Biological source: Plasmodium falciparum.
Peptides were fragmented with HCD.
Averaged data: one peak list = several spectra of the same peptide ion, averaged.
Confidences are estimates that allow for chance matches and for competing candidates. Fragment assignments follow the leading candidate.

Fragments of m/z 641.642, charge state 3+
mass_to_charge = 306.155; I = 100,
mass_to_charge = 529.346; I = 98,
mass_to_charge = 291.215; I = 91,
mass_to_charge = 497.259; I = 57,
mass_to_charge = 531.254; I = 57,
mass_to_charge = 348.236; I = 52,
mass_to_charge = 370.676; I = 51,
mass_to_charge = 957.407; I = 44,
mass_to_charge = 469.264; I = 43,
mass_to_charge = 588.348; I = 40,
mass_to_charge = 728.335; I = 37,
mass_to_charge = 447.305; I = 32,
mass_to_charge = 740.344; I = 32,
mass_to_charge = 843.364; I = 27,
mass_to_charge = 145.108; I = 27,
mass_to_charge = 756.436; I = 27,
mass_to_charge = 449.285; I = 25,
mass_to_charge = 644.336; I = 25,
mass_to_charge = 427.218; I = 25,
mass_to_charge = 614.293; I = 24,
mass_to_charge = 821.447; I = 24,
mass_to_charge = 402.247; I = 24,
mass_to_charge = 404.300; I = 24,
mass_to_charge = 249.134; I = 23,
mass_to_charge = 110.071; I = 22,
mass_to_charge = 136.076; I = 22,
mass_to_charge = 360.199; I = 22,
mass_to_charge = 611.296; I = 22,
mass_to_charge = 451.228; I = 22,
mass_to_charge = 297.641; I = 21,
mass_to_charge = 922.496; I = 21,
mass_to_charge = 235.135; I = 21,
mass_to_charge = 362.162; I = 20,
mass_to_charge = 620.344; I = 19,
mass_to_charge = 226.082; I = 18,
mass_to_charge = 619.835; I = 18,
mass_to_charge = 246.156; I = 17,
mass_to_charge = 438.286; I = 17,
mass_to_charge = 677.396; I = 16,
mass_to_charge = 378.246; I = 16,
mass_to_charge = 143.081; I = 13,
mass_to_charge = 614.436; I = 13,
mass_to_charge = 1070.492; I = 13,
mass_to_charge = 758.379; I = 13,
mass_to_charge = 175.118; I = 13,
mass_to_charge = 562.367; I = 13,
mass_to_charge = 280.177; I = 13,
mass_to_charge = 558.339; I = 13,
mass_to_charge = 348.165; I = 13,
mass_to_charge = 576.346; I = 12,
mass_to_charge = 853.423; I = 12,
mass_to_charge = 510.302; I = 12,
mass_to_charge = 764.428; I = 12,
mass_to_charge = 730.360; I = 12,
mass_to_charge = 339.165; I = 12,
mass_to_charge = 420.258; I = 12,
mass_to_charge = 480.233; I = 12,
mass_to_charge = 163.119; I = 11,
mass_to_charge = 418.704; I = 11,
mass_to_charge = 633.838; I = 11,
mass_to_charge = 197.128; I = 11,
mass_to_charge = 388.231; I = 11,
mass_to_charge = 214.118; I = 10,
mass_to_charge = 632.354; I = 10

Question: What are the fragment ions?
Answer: 110.071 -> immonium H, 136.076 -> immonium Y, 145.108 -> whole tag, 175.118 -> y1, 246.156 -> b1, 249.134 -> b3++, 297.641 -> b4-NH3++, 306.155 -> b4++, 360.199 -> b2, 362.162 -> b5-NH3++, 370.676 -> b5++, 418.704 -> b6-NH3++, 427.218 -> b6++, 451.228 -> y3, 469.264 -> a3, 480.233 -> b3-NH3, 497.259 -> b3, 611.296 -> b4, 614.293 -> y4, 728.335 -> y5, 740.344 -> b5, 843.364 -> y6, 853.423 -> b6, 957.407 -> y7, 1070.492 -> y8

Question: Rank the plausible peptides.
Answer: (itraq4)-TNHNELLNDNYFER, high

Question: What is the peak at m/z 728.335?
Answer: mz=728.335; ion=y5; description=the last 5 residues (NYFER), charge 1+

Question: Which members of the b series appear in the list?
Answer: b1, b2, b3, b4, b5 and b6.

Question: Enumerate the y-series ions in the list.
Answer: y1, y3, y4, y5, y6, y7 and y8.